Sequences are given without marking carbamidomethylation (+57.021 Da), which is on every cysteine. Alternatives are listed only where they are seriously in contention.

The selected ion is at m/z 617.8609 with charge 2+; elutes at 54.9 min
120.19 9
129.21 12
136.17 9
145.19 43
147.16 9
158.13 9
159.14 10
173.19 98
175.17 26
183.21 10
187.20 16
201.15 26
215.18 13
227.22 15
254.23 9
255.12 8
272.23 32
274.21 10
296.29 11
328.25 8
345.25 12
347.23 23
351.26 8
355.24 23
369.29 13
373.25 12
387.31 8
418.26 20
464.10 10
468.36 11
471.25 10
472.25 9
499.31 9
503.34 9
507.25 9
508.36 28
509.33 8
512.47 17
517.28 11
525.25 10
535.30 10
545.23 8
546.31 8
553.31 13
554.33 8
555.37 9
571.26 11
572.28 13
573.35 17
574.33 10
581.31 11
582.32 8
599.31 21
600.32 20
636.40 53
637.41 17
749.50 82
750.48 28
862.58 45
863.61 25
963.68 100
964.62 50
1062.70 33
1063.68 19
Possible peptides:
1. TAVTLLQYAVR, 0.99
PTMs: none
Precursor error: -0.7 ppm
Backbone bonds with an ion: 9 of 10
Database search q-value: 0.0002
From protein: RanBP2-type domain-containing protein (Tb09.211.2790, Q38DM6)
Protein positions: 173-183
Organism: Trypanosoma brucei
Observed mass: 1233.707 Da
What each peak is:
- 136.17: Imm-Y
- 145.19: a2
- 158.13: y1-17
- 173.19: b2
- 175.17: y1
- 254.23: b3-18
- 272.23: b3
- 274.21: y2
- 328.25: y3-17
- 345.25: y3
- 355.24: b4-18
- 373.25: b4
- 468.36: b5-18
- 508.36: y4
- 509.33: y4 M+1
- 599.31: b6
- 636.40: y5
- 637.41: y5 M+1
- 749.50: y6
- 750.48: y6 M+1
- 862.58: y7
- 863.61: y7 M+1
- 963.68: y8
- 964.62: y8 M+1
- 1062.70: y9
- 1063.68: y9 M+1

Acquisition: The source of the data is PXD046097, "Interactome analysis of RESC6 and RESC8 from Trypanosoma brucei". In terms of species, the sample is from Trypanosoma brucei. The sample: strain: procyclic form 29-13; material: mitochondrial extract; extract: streptavidin pulldown of biotinylated proteins; genotype: RESC6-TurboID, RESC14 RNAi. The digest was prepared with trypsin. The mass spectrometer used was Orbitrap Fusion Lumos, with HCD as the fragmentation method. Fragment tolerance: 0.5 m/z.